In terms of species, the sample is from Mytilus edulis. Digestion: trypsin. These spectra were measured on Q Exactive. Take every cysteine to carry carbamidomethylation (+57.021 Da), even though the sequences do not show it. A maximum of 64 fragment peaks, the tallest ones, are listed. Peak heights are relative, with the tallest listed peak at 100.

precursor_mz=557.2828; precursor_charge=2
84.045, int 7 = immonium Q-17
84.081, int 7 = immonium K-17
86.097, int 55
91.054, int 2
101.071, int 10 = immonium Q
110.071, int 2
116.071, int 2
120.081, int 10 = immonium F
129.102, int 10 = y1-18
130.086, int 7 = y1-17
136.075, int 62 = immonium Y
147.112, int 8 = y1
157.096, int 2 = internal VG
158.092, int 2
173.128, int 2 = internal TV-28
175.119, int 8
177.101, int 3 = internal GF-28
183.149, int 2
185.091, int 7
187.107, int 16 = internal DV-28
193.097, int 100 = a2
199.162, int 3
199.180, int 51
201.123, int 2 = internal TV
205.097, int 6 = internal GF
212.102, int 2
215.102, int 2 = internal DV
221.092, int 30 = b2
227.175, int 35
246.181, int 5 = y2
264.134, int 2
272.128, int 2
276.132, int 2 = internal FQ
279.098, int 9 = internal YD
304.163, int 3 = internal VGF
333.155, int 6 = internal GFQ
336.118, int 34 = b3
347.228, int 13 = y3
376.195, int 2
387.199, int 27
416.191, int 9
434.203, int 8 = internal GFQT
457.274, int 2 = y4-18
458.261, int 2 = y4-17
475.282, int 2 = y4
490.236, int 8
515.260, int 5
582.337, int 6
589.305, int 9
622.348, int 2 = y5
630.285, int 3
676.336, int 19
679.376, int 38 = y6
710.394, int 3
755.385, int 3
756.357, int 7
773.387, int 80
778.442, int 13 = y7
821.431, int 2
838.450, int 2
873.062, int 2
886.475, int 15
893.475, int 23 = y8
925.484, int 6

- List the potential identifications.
  1. GYDVGFQTVK (prob. 99%)

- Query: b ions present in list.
  b2 and b3.

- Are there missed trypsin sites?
  Missed cleavages: none.